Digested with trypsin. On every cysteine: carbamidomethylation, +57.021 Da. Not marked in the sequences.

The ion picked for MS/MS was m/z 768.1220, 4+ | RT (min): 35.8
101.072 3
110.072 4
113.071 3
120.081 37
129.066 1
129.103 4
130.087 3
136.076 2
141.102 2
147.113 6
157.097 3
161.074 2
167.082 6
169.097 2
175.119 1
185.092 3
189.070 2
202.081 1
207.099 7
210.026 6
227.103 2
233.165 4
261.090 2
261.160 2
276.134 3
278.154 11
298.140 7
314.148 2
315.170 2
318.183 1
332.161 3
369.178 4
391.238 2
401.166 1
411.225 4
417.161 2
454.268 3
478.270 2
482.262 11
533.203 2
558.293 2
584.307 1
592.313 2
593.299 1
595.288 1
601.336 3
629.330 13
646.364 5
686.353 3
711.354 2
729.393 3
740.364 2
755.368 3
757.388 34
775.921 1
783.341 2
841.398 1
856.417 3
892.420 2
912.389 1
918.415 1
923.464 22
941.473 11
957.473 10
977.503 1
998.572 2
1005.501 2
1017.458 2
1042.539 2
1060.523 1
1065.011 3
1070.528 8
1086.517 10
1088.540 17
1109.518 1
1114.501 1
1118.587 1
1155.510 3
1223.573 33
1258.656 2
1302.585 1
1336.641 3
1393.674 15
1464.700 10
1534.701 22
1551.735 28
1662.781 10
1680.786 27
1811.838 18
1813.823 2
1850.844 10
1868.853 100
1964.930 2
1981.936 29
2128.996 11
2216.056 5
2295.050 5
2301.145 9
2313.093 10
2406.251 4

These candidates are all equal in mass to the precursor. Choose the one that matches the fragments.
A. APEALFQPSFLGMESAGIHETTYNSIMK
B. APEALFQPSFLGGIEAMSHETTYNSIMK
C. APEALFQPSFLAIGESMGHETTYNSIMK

Option A, APEALFQPSFLGMESAGIHETTYNSIMK.

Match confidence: 98%
Fragment matches:
101.07 → immonium Q
110.07 → immonium H
120.08 → immonium F
129.07 → AG internal
129.10 → y1-H2O
130.09 → y1-NH3
136.08 → immonium Y
141.10 → a2
147.11 → y1
157.10 → PS-CO internal
161.07 → GM-CO internal
167.08 → PS-H2O internal
169.10 → b2
185.09 → PS internal
189.07 → GM internal
202.08 → NS internal
227.10 → PE internal
233.17 → LF-CO internal
261.09 → ME internal
261.16 → LF internal
276.13 → FQ internal
278.15 → y2
298.14 → b3
314.15 → PSF-H2O internal
318.18 → FLG internal
332.16 → PSF internal
369.18 → b4
391.24 → y3
411.23 → PEAL internal
454.27 → a5
478.27 → y4
482.26 → b5
558.29 → PEALF internal
592.31 → y5
601.34 → a6
629.33 → b6
686.35 → PEALFQ internal
729.39 → a7
740.36 → b7-NH3
757.39 → b7
856.42 → y7
923.46 → b9-H2O
941.47 → b9
957.47 → y8
1065.01 → y19^2+
1070.53 → b10-H2O
1086.52 → y9
1088.54 → b10
1223.57 → y10
1258.66 → b12
1393.67 → y12
1551.74 → y14
1662.78 → y15-H2O
1680.79 → y15
1811.84 → y16
1850.84 → y17-H2O
1868.85 → y17
1981.94 → y18
2129.00 → y19
2216.06 → y20
2313.09 → y21